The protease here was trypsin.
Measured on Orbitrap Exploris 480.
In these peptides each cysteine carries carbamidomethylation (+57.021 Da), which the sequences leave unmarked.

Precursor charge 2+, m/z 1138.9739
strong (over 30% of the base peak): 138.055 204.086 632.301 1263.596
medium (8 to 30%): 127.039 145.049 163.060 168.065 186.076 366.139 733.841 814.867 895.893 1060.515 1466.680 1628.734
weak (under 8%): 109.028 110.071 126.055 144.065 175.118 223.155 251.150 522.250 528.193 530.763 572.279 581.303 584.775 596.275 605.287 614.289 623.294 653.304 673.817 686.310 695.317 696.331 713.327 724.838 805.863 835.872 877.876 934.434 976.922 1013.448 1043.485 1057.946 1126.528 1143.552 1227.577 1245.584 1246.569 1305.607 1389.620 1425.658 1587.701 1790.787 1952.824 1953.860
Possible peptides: {"HLN(+1216.42)DTFSAR": "90%"}
Mods: an N-glycan of composition HexNAc2Hex5 on N3
Chemical formula: C91H145N17O50
Calculated mass: 2275.9326 Da
Mass error: +0.3 ppm
Cleavages seen: 4 of 8
Measured neutral mass: 2275.933 Da
Order taken from the database: H1-L2, T5-A8
Annotation: 175.118 = y1+; 581.303 = y5+; 696.331 = y6+; 251.150 = b2+; 223.155 = a2+; 138.055 = ox HexNAc fragment; 144.065 = ox HexNAc fragment; 168.065 = ox HexNAc-2H2O; 186.076 = ox HexNAc-H2O; 204.086 = ox HexNAc; 366.139 = ox HexHexNAc; 528.193 = ox Hex2HexNAc; 530.763 = Y0++; 632.301 = Y1++; 733.841 = Y2++; 814.867 = Y3++; 895.893 = Y4++; 976.922 = Y5++; 1060.515 = Y0+; 1263.596 = Y1+; 1466.680 = Y2+; 1628.734 = Y3+; 1790.787 = Y4+; 1952.824 = Y5+; 110.071 = imm(H)